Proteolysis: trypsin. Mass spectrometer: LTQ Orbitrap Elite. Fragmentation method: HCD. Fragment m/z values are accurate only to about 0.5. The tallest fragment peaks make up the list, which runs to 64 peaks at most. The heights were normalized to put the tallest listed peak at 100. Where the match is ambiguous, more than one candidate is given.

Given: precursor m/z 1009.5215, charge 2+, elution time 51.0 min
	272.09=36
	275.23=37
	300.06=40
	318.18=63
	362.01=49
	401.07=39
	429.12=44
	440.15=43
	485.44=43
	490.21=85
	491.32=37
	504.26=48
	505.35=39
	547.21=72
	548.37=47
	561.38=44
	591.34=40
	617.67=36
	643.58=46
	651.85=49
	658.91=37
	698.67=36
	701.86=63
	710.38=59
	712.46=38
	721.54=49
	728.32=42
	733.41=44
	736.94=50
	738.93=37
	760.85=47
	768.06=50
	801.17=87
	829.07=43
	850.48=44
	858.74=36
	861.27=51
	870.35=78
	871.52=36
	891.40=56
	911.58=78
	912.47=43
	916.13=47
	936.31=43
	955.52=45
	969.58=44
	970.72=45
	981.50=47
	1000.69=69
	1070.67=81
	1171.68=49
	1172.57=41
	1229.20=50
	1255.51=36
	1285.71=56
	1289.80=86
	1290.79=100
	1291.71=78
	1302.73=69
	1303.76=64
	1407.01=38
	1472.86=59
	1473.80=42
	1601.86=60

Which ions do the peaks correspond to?
* 275.23 = y2
* 490.21 = y4
* 591.34 = y5
* 733.41 = y7
* 870.35 = y8
* 969.58 = y9
* 485.44 = y9(2+)
* 1070.67 = y10
* 1171.68 = y11
* 1302.73 = y12
* 651.85 = y12(2+)
* 1472.86 = y14
* 736.94 = y14(2+)
* 1601.86 = y15
* 936.31 = y18(2+)
* 318.18 = b3
* 1285.71 = b12
* 1000.69 = prec-H2O(2+)
* 491.32 = y4 M+1
* 871.52 = y8 M+1
* 1172.57 = y11 M+1
* 1303.76 = y12 M+1
* 1473.80 = y14 M+1

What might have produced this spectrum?
FGIVEGLMTTVHAATNTQK (almost certain, 99%)